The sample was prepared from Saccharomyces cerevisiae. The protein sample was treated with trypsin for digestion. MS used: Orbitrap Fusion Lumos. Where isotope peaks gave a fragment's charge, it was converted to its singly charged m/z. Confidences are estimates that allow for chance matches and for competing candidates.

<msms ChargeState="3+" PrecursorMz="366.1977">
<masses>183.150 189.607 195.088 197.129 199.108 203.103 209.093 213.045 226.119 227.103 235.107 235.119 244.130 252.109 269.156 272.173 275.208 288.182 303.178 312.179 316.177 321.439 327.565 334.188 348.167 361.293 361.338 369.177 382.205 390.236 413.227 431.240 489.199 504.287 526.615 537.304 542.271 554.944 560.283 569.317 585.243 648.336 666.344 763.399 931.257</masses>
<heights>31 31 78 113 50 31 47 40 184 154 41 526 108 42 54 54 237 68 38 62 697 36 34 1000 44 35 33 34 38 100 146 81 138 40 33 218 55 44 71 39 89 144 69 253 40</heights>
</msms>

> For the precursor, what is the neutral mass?
Applying (m/z − 1.00728) × 3 yields 1095.571 Da.

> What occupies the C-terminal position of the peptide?
Lysine (K).

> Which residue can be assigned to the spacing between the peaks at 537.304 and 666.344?
Peak-to-peak difference 129.040; matches glutamate (E), residue mass 129.043.

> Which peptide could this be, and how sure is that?
HPVPEFDKK
How sure: 99%

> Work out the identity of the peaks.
{"PV internal": 197.129, "PE-28 internal": 199.108, "PE-18 internal": 209.093, "PE internal": 227.103, "b2": 235.119, "DK internal": 244.130, "y4^2+": 269.156, "y2": 275.208, "b3-18": 316.177, "b3": 334.188, "y6^2+": 382.205, "y3": 390.236, "b4-18": 413.227, "b4": 431.240, "PEFD internal": 489.199, "y4": 537.304, "b5-18": 542.271, "b5": 560.283, "y5-18": 648.336, "y5": 666.344, "y6": 763.399}

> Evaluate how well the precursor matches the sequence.
Since the calculated m/z is 366.1977, the error works out to 0.0 ppm.